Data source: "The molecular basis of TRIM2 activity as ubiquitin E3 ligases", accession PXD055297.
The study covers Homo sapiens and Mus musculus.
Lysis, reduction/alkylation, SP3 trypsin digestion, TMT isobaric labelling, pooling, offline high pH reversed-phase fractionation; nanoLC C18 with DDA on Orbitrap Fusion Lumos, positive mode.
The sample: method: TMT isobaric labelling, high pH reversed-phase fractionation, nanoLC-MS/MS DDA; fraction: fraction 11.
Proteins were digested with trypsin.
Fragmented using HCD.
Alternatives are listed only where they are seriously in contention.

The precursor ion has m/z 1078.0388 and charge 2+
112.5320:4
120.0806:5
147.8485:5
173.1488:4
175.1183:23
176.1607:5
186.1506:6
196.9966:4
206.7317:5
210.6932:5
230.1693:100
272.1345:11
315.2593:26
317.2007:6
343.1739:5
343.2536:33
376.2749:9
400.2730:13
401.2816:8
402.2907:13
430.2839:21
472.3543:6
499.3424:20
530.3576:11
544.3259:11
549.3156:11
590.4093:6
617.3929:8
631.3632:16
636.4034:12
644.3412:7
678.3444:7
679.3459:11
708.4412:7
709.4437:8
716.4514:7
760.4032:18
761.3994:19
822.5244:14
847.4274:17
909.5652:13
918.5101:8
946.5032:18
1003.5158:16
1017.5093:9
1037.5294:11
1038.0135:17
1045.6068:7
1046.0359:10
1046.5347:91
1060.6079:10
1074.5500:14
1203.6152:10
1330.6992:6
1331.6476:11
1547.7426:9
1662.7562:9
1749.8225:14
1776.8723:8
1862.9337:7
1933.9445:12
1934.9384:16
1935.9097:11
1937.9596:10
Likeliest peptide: [+229.1629]-LSNSESVQQQM[+15.9949]EFLNR (99%)
Mods: a TMT 6/10/11-plex tag on the N-terminus and oxidation on M11; Formula: C87[13C]4H148N25[15N]O32S; Monoisotopic mass: 2154.0578 Da; Precursor error: +2.4 ppm; Bonds covered: 12 of 15; Neutral mass: 2154.063 Da; Order taken from the database: F13-N15
Fragment matches: {"120.0806": "imm F", "175.1183": "y1", "230.1693": "cleaved tag", "272.1345": "y2-NH3", "315.2593": "a1", "343.2536": "b1", "402.2907": "a2", "430.2839": "b2", "544.3259": "b3", "549.3156": "y4", "631.3632": "b4", "678.3444": "y5", "760.4032": "b5", "847.4274": "b6", "918.5101": "a7", "946.5032": "b7", "1017.5093": "y8-CH4SO", "1046.0359": "prec-CH4SO²⁺", "1074.5500": "b8", "1330.6992": "b10", "1547.7426": "y13-CH4SO"}